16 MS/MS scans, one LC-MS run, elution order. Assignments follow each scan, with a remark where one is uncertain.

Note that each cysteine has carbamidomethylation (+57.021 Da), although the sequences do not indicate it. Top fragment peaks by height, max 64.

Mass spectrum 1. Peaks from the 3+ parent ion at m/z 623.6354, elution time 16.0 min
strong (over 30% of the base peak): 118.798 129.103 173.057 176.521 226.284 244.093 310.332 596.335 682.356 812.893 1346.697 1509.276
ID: DGASSSPAASEVPSRGQHK isolated at M+1 [uncertain, 60%]; else anything else [uncertain, 40%]
Peak annotations:
m/z 129.103: y(1)-H2O
m/z 173.057: b(2)
m/z 244.093: b(3)
m/z 682.356: y(13)²⁺
m/z 812.893: y(16)²⁺
m/z 1346.697: y(13)-NH3

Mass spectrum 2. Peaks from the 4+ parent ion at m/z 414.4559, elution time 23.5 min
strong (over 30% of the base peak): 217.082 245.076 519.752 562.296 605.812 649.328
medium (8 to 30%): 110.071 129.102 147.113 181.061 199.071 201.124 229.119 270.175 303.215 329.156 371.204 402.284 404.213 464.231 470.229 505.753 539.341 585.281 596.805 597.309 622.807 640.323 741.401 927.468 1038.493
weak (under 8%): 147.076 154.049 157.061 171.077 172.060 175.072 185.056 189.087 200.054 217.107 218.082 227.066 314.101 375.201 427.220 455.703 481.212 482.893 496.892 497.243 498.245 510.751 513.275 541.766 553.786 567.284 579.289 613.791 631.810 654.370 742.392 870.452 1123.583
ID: IDESSLT(-18.01)GESDHVRK [probable, 90%]
Peak annotations:
m/z 110.071: imm H
m/z 129.102: y(1)-H2O
m/z 147.076: internal SS-CO
m/z 147.113: y(1)
m/z 157.061: internal SS-H2O
m/z 175.072: internal SS
m/z 189.087: internal ES-CO
m/z 199.071: internal ES-H2O
m/z 201.124: a(2)
m/z 217.082: internal ES
m/z 227.066: internal DE-H2O
m/z 229.119: b(2)
m/z 245.076: internal DE
m/z 270.175: y(4)²⁺
m/z 303.215: y(2)
m/z 371.204: y(6)²⁺
m/z 375.201: y(10)³⁺
m/z 402.284: y(3)
m/z 404.213: y(11)³⁺
m/z 427.220: y(7)-NH3²⁺
m/z 464.231: y(8)²⁺
m/z 497.243: y(9)-NH3²⁺
m/z 505.753: y(9)²⁺
m/z 539.341: y(4)
m/z 553.786: y(10)-NH3²⁺
m/z 562.296: y(10)²⁺
m/z 596.805: y(11)-H2O²⁺
m/z 597.309: y(11)-NH3²⁺
m/z 605.812: y(11)²⁺
m/z 640.323: y(12)-H2O²⁺
m/z 649.328: y(12)²⁺
m/z 654.370: y(5)
m/z 741.401: y(6)
m/z 870.452: y(7)
m/z 927.468: y(8)
m/z 1123.583: y(10)

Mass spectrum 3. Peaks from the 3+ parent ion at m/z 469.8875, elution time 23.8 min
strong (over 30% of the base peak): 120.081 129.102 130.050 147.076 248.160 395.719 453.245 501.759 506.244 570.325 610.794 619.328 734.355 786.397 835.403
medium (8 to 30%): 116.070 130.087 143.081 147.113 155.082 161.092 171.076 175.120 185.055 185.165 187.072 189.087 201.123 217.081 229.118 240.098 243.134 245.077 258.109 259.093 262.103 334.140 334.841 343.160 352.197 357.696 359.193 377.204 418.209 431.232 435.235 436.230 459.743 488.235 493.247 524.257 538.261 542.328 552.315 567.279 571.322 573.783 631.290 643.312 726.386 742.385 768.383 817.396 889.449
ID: RKQN(+0.98)DVFGEADQ [favoured, 75%]; else RKQ(+0.98)NDVFGEADQ [outside chance, 20%]
Too few site-determining ions to place the modification firmly.
Protein: Rab GDP dissociation inhibitor alpha (Gdi1, P50396)
Taxon: Mus musculus
Peak annotations for the first candidate:
m/z 120.081: imm F
m/z 130.050: y(1)-NH3
m/z 147.076: y(1)
m/z 240.098: internal GEA-H2O
m/z 245.077: y(2)-NH3
m/z 258.109: internal GEA
m/z 262.103: y(2)
m/z 334.140: internal FGE
m/z 436.230: b(7)-H2O²⁺
m/z 538.261: b(9)²⁺
m/z 573.783: b(10)²⁺
m/z 631.290: b(11)²⁺
m/z 643.312: b(5)
m/z 742.385: b(6)
m/z 889.449: b(7)

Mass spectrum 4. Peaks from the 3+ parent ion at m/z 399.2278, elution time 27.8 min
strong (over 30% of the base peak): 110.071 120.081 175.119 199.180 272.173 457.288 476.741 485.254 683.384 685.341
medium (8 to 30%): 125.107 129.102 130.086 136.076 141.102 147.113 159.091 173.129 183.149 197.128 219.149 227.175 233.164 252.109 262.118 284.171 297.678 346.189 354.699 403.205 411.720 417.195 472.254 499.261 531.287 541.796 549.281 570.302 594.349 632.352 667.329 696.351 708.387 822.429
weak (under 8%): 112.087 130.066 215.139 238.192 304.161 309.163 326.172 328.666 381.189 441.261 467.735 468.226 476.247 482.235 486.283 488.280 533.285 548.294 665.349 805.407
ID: LIFNNHGKPR [secure, 99%]
Peptide ends: one end was not made by the enzyme
Peak annotations:
m/z 110.071: imm H
m/z 112.087: imm R-NH3
m/z 120.081: imm F
m/z 175.119: y(1)
m/z 199.180: a(2)
m/z 227.175: b(2)
m/z 252.109: internal NH
m/z 262.118: internal FN
m/z 272.173: y(2)
m/z 297.678: y(5)²⁺
m/z 346.189: y(6)-NH3²⁺
m/z 354.699: y(6)²⁺
m/z 403.205: y(7)-NH3²⁺
m/z 411.720: y(7)²⁺
m/z 457.288: y(4)
m/z 476.741: y(8)-NH3²⁺
m/z 485.254: y(8)²⁺
m/z 488.280: b(4)
m/z 533.285: y(9)-NH3²⁺
m/z 541.796: y(9)²⁺
m/z 594.349: y(5)
m/z 708.387: y(6)
m/z 805.407: y(7)-NH3
m/z 822.429: y(7)

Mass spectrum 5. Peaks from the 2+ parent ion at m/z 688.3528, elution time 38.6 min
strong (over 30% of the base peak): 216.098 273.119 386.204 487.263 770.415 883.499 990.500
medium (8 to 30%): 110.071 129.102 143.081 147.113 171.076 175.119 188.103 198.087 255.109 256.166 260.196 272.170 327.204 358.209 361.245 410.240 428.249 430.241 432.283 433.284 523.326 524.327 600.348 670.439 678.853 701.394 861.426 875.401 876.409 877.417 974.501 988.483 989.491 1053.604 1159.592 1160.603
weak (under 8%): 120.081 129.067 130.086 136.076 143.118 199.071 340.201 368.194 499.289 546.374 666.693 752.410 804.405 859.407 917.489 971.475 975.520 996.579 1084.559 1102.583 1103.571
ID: none found

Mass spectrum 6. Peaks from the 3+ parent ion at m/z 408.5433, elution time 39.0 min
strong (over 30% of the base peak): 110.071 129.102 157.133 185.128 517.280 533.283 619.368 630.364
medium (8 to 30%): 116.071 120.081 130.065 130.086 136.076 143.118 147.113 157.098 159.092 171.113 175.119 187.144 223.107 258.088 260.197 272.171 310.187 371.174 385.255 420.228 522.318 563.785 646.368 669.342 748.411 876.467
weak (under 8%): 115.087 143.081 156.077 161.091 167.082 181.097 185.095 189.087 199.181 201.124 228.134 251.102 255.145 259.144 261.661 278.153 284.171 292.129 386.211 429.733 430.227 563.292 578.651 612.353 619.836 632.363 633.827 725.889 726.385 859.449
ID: PSYQEPHLPR [secure, 99%]
Peptide ends: one end was not made by the enzyme
Peak annotations:
m/z 110.071: imm H
m/z 136.076: imm Y
m/z 157.098: a(2)
m/z 167.082: b(2)-H2O
m/z 175.119: y(1)
m/z 255.145: y(2)-NH3
m/z 261.661: y(4)²⁺
m/z 272.171: y(2)
m/z 310.187: y(5)²⁺
m/z 385.255: y(3)
m/z 429.733: y(7)-H2O²⁺
m/z 430.227: y(7)-NH3²⁺
m/z 522.318: y(4)
m/z 563.785: y(9)²⁺
m/z 619.368: y(5)
m/z 748.411: y(6)
m/z 859.449: y(7)-NH3
m/z 876.467: y(7)

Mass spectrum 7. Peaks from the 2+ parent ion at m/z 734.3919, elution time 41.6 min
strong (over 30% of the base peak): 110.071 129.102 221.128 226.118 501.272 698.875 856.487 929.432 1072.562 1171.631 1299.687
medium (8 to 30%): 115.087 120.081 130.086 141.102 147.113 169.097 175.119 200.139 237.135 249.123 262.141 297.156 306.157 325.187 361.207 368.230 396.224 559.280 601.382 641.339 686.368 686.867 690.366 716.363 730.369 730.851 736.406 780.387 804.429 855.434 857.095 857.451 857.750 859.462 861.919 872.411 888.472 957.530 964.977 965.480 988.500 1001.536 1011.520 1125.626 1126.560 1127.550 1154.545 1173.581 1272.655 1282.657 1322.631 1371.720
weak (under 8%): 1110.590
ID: APQVS(+27.99)TPTLVEAAR [probable, 90%]
Protein: Albumin (Alb, P07724)
Taxon: Mus musculus
Peak annotations:
m/z 141.102: a(2)
m/z 169.097: b(2)
m/z 175.119: y(1)
m/z 297.156: b(3)
m/z 325.187: internal PQV
m/z 368.230: a(4)
m/z 396.224: b(4)
m/z 641.339: y(12)-H2O²⁺
m/z 690.366: y(13)-NH3²⁺
m/z 698.875: y(13)²⁺
m/z 856.487: y(8)
m/z 957.530: y(9)
m/z 1072.562: y(10)
m/z 1171.631: y(11)
m/z 1282.657: y(12)-NH3
m/z 1299.687: y(12)

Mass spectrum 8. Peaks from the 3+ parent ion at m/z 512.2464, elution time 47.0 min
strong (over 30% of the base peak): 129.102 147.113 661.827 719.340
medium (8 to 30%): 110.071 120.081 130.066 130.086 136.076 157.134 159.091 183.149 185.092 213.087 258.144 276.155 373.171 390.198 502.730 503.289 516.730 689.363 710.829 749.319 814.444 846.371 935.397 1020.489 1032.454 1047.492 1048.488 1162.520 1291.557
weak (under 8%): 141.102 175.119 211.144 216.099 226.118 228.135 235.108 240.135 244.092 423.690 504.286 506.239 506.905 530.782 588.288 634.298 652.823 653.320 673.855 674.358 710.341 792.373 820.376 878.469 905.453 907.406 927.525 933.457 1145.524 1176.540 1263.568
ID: PDFDRSQWLNEK [secure, 99%]
Peptide ends: one end was not made by the enzyme
Peak annotations:
m/z 120.081: imm F
m/z 129.102: y(1)-H2O
m/z 130.066: y(2)-NH3²⁺
m/z 130.086: y(1)-NH3
m/z 147.113: y(1)
m/z 159.091: imm W
m/z 185.092: a(2)
m/z 213.087: b(2)
m/z 216.099: internal SQ
m/z 228.135: internal LN
m/z 244.092: internal NE
m/z 258.144: y(2)-H2O
m/z 276.155: y(2)
m/z 373.171: y(3)-NH3
m/z 390.198: y(3)
m/z 423.690: b(7)²⁺
m/z 506.239: precursor-H2O³⁺
m/z 516.730: b(8)²⁺
m/z 530.782: y(8)²⁺
m/z 588.288: y(9)²⁺
m/z 652.823: y(10)-H2O²⁺
m/z 653.320: y(10)-NH3²⁺
m/z 661.827: y(10)²⁺
m/z 689.363: y(5)
m/z 710.341: y(11)-H2O²⁺
m/z 710.829: y(11)-NH3²⁺
m/z 719.340: y(11)²⁺
m/z 846.371: b(7)
m/z 1032.454: b(8)
m/z 1145.524: b(9)

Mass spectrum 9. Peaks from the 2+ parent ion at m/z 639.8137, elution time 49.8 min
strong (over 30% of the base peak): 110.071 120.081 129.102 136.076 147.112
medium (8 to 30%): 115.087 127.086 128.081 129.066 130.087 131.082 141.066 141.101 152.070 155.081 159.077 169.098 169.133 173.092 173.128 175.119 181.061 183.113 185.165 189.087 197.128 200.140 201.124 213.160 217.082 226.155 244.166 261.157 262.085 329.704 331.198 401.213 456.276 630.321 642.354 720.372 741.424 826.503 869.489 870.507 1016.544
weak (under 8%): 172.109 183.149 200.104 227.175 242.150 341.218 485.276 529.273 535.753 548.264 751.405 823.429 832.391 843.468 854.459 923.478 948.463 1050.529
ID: NM(+15.99)FQVIQPER isolated at M+1 [probable, 85%]; else N(+0.98)M(+15.99)FQVIQPER [outside chance, 5%]
Either deamidation, or the instrument picked a heavier isotope.
Peak annotations for the first candidate:
m/z 120.081: imm F
m/z 175.119: y(1)
m/z 262.085: b(2)
m/z 341.218: internal QVI
m/z 401.213: y(3)
m/z 529.273: y(4)
m/z 642.354: y(5)
m/z 741.424: y(6)
m/z 869.489: y(7)
m/z 1016.544: y(8)

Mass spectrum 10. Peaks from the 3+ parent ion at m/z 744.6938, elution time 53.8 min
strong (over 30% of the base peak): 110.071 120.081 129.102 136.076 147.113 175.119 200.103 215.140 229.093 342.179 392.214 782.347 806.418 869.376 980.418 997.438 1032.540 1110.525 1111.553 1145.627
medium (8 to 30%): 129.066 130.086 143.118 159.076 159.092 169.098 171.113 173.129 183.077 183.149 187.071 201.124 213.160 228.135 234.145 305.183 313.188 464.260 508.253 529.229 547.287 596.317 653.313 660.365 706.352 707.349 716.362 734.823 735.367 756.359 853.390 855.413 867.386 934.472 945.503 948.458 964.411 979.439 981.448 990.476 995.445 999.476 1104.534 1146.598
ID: AQLEGHAVQSTLQSEEW(+15.99)FR [favoured, 70%]; else anything else [outside chance, 30%]
Peak annotations:
m/z 110.071: imm H
m/z 120.081: imm F
m/z 159.092: imm W
m/z 175.119: y(1)
m/z 183.077: b(2)-NH3
m/z 200.103: b(2)
m/z 313.188: b(3)
m/z 653.313: y(4)
m/z 707.349: b(7)
m/z 782.347: y(5)
m/z 806.418: b(8)
m/z 869.376: y(6)
m/z 934.472: b(9)
m/z 979.439: y(7)-H2O
m/z 980.418: y(7)-NH3
m/z 997.438: y(7)
m/z 1104.534: b(11)-H2O
m/z 1110.525: y(8)

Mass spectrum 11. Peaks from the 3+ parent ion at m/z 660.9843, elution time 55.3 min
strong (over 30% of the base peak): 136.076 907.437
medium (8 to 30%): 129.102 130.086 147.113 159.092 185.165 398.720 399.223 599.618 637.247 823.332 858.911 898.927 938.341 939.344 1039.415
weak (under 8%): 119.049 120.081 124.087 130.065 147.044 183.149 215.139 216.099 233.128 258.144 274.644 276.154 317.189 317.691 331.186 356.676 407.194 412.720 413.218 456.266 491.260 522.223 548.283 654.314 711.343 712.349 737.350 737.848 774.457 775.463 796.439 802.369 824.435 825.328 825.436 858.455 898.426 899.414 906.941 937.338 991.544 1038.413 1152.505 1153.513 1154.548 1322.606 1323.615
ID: MDIEAYFERIGYQSTR isolated at M+2 [uncertain, 50%]; else anything else [uncertain, 50%]
Peak annotations:
m/z 120.081: imm F
m/z 136.076: imm Y
m/z 412.720: y(7)²⁺
m/z 413.218: y(7)²⁺ isotope
m/z 491.260: y(4)
m/z 654.314: y(5)
m/z 711.343: y(6)
m/z 712.349: y(6) isotope
m/z 737.350: y(12)-NH3²⁺
m/z 737.848: y(12)-NH3²⁺ isotope
m/z 824.435: y(7)
m/z 825.436: y(7) isotope

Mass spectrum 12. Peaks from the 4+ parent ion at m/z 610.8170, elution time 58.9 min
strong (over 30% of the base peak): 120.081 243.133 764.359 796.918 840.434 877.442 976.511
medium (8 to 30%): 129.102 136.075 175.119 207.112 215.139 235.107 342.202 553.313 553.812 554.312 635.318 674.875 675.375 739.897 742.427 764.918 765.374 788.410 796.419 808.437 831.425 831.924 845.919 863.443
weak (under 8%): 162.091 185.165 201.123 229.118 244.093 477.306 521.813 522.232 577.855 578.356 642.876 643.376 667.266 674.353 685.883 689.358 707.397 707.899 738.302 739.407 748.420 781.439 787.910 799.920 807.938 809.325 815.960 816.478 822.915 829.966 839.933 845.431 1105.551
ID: EGHEDVAAFLLDHGASLSITTKK isolated at M+1 [favoured, 80%]; else anything else [outside chance, 20%]
Peak annotations:
m/z 120.081: imm F
m/z 129.102: y(1)-H2O
m/z 477.306: y(4)
m/z 667.266: b(6)
m/z 685.883: y(13)²⁺
m/z 738.302: b(7)
m/z 742.427: y(14)²⁺
m/z 815.960: y(15)²⁺

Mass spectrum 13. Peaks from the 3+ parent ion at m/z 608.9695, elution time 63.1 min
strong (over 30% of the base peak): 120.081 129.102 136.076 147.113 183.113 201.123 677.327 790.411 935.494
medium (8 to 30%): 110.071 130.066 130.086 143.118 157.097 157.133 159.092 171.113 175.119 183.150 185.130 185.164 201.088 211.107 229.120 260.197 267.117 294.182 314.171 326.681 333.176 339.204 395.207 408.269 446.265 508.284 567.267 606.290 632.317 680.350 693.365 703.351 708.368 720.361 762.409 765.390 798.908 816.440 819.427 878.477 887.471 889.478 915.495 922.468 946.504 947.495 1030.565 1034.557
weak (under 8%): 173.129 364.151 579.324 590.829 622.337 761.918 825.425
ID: unidentified

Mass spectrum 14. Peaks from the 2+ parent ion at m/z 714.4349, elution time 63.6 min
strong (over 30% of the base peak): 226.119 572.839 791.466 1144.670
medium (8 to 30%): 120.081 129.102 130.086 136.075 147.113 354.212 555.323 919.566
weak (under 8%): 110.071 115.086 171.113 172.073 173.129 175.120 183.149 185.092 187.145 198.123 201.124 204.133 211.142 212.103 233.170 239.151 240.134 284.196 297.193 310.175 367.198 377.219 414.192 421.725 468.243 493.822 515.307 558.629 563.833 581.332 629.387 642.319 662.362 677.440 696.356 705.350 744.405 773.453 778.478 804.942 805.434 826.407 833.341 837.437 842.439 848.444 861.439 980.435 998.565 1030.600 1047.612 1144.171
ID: LGIPQKPIITGYK [secure, 99%]
Peptide ends: one end was not made by the enzyme
Peak annotations:
m/z 129.102: y(1)-H2O
m/z 130.086: y(1)-NH3
m/z 136.075: imm Y
m/z 147.113: y(1)
m/z 171.113: b(2)
m/z 183.149: internal IP-CO
m/z 198.123: internal PQ-CO
m/z 211.142: internal IP
m/z 226.119: internal PQ
m/z 284.196: b(3)
m/z 310.175: y(2)
m/z 354.212: internal PQK
m/z 367.198: y(3)
m/z 468.243: y(4)
m/z 515.307: y(9)-H2O²⁺
m/z 563.833: y(10)-H2O²⁺
m/z 572.839: y(10)²⁺
m/z 581.332: y(5)
m/z 629.387: y(11)²⁺
m/z 773.453: y(7)-H2O
m/z 791.466: y(7)
m/z 919.566: y(8)
m/z 1030.600: y(9)-NH3
m/z 1047.612: y(9)
m/z 1144.670: y(10)

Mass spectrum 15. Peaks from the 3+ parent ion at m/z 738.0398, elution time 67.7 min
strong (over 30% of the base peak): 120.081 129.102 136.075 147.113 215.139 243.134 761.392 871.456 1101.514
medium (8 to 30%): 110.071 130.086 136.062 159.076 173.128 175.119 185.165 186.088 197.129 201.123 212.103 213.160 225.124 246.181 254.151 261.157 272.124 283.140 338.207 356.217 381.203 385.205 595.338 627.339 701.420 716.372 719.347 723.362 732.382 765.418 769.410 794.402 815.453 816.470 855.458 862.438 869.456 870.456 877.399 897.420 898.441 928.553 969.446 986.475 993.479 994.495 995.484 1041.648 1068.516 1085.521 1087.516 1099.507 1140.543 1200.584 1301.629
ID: EILVGDVGQTVDDP(+15.99)YTTFVK [favoured, 70%]; else anything else [outside chance, 30%]
Peak annotations:
m/z 120.081: imm F
m/z 129.102: y(1)-H2O
m/z 130.086: y(1)-NH3
m/z 136.075: imm Y
m/z 147.113: y(1)
m/z 173.128: internal TV-CO
m/z 185.165: internal LV-CO
m/z 186.088: internal GQ
m/z 197.129: y(3)²⁺
m/z 201.123: internal TV
m/z 213.160: internal LV
m/z 215.139: a(2)
m/z 225.124: b(2)-H2O
m/z 243.134: b(2)
m/z 246.181: y(2)
m/z 272.124: internal VGD
m/z 338.207: b(3)-H2O
m/z 356.217: b(3)
m/z 385.205: internal LVGD
m/z 595.338: y(5)
m/z 627.339: b(6)
m/z 765.418: b(8)-H2O
m/z 871.456: y(7)
m/z 969.446: y(8)-NH3
m/z 986.475: y(8)
m/z 1101.514: y(9)
m/z 1200.584: y(10)
m/z 1301.629: y(11)

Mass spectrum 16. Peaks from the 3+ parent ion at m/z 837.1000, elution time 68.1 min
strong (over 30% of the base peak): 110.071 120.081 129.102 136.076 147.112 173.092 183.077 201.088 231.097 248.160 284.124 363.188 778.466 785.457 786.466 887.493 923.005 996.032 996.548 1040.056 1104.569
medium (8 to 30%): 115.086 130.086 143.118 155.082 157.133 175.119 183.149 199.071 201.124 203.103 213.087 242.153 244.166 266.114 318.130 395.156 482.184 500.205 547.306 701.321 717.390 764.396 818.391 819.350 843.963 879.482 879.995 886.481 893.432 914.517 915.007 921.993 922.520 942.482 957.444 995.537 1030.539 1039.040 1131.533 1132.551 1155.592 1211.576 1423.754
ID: EATESFASDPILYRP(+15.99)VAVALDTK [outside chance, 35%]; else EATESFASDP(+15.99)ILYRPVAVALDTK [outside chance, 35%]; else anything else [outside chance, 30%]
Too few site-determining ions to place the modification firmly.
Peak annotations for the first candidate:
m/z 120.081: imm F
m/z 129.102: y(1)-H2O
m/z 130.086: y(1)-NH3
m/z 136.076: imm Y
m/z 147.112: y(1)
m/z 173.092: a(2)
m/z 183.077: b(2)-H2O
m/z 201.088: b(2)
m/z 203.103: internal TE-CO
m/z 213.087: internal DP
m/z 231.097: internal TE
m/z 248.160: y(2)
m/z 284.124: b(3)-H2O
m/z 318.130: internal TES
m/z 363.188: y(3)
m/z 500.205: b(5)-H2O
m/z 547.306: y(5)
m/z 786.466: y(14)²⁺
m/z 843.963: y(15)²⁺
m/z 887.493: y(16)²⁺
m/z 923.005: y(17)²⁺
m/z 996.548: y(18)²⁺
m/z 1040.056: y(19)²⁺
m/z 1104.569: y(20)²⁺

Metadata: Species listed for the study: Homo sapiens and Mus musculus. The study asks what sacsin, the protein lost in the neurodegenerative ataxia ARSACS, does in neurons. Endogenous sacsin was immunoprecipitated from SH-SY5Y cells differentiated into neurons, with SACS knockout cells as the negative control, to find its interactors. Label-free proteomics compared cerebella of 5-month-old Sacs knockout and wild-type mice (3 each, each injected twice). Sample conditions: strain: C57BL/6; material: cerebellum; genotype: wild type; extract: whole tissue lysate (8 M urea); method: Orbitrap Exploris 480. The digestion used trypsin. The peptide ions were fragmented by HCD.